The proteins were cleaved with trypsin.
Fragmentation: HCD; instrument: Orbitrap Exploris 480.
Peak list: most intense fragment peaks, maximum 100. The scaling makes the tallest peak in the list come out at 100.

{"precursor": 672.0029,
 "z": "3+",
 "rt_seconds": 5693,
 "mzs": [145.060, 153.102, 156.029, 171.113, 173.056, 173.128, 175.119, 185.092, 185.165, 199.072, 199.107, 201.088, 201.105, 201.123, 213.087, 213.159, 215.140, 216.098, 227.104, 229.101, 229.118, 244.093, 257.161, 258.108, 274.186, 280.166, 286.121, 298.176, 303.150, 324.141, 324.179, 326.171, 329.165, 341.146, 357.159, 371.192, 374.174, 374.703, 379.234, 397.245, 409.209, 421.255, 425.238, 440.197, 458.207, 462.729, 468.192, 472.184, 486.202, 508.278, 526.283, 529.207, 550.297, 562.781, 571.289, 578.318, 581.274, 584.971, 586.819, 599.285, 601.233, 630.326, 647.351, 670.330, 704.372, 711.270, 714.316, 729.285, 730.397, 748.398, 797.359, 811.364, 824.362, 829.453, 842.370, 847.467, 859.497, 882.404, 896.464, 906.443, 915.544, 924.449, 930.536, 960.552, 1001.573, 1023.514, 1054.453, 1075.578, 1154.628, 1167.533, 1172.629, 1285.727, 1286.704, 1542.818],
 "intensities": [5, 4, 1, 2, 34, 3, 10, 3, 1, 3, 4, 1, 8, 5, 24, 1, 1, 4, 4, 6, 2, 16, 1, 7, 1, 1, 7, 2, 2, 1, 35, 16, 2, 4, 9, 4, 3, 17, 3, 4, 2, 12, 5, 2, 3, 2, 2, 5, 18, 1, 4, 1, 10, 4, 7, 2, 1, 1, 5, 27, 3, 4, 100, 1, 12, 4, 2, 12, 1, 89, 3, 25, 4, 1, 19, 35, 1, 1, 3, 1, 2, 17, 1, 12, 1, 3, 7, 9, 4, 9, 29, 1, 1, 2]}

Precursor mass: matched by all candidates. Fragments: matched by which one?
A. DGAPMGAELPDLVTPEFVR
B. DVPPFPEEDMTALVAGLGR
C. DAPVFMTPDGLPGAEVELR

Final answer: A, DGAPMGAELPDLVTPEFVR. The counts of b and y ions that match are 23 for A, 2 for B and 1 for C.

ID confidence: near certain
Assigned peaks: 175.119 -> y(1)+ +R; 274.186 -> y(2)+ +V; 421.255 -> y(3)+ +F; 550.297 -> y(4)+ +E; 647.351 -> y(5)+ +P; 324.179 -> y(5)++; 748.398 -> y(6)+ +T; 374.703 -> y(6)++; 847.467 -> y(7)+ +V; 960.552 -> y(8)+ +L; 1075.578 -> y(9)+ +D; 1172.629 -> y(10)+ +P; 586.819 -> y(10)++; 1542.818 -> y(14)+; 173.056 -> b(2)+ +DG; 244.093 -> b(3)+ +A; 341.146 -> b(4)+ +P; 472.184 -> b(5)+ +M; 529.207 -> b(6)+ +G; 729.285 -> b(8)+ +AE; 842.370 -> b(9)+ +L; 1054.453 -> b(11)+ +PD; 1167.533 -> b(12)+ +L; 257.161 -> y(2)-NH3+; 630.326 -> y(5)-NH3+; 829.453 -> y(7)-H2O+; 1154.628 -> y(10)-H2O+; 711.270 -> b(8)-H2O+; 824.362 -> b(9)-H2O+; 145.060 -> a(2)+; 216.098 -> a(3)+; 171.113 -> internal TP-CO; 173.128 -> internal VT-CO; 185.092 -> internal PD-CO; 185.165 -> internal LV-CO; 199.107 -> internal TP; 201.088 -> internal AE; 201.105 -> internal PM-CO; 201.123 -> internal VT; 213.087 -> internal PD; 213.159 -> internal LV; 227.104 -> internal PE; 229.101 -> internal PM; 229.118 -> internal DL; 258.108 -> internal GAE; 280.166 -> internal VTP-H2O; 286.121 -> internal PMG; 298.176 -> internal VTP; 326.171 -> internal LPD; 357.159 -> internal GAPM; 371.192 -> internal GAEL; 374.174 -> internal PEF; 425.238 -> internal PDLV; 486.202 -> internal PMGAE; 526.283 -> internal PDLVT; 599.285 -> internal PMGAEL